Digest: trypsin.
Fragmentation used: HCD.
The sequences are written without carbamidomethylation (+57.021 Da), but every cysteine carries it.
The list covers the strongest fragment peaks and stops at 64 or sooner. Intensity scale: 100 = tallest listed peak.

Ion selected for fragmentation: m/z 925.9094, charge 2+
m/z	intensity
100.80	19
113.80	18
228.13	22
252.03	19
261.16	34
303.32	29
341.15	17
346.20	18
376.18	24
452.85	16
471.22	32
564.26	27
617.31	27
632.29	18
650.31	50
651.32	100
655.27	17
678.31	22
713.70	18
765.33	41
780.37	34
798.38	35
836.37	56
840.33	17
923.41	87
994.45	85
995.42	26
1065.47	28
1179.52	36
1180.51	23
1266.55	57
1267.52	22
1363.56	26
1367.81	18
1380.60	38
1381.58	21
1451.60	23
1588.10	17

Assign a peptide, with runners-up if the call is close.
#1 GDLNANSNAASASNSTDNK (almost certain)

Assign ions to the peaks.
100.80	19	n/a
113.80	18	n/a
228.13	22	internal LN
252.03	19	n/a
261.16	34	y2
303.32	29	n/a
341.15	17	n/a
346.20	18	n/a
376.18	24	y3
452.85	16	n/a
471.22	32	b5
564.26	27	y5
617.31	27	n/a
632.29	18	n/a
650.31	50	n/a
651.32	100	n/a
655.27	17	b7-NH3
678.31	22	y6
713.70	18	n/a
765.33	41	y7
780.37	34	n/a
798.38	35	n/a
836.37	56	y8
840.33	17	n/a
923.41	87	y9
994.45	85	y10
995.42	26	n/a
1065.47	28	y11
1179.52	36	y12
1180.51	23	n/a
1266.55	57	y13
1267.52	22	n/a
1363.56	26	y14-NH3
1367.81	18	n/a
1380.60	38	y14
1381.58	21	n/a
1451.60	23	n/a
1588.10	17	n/a

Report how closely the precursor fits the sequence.
Taking 925.9092 as the calculated m/z, the error equals +0.2 ppm.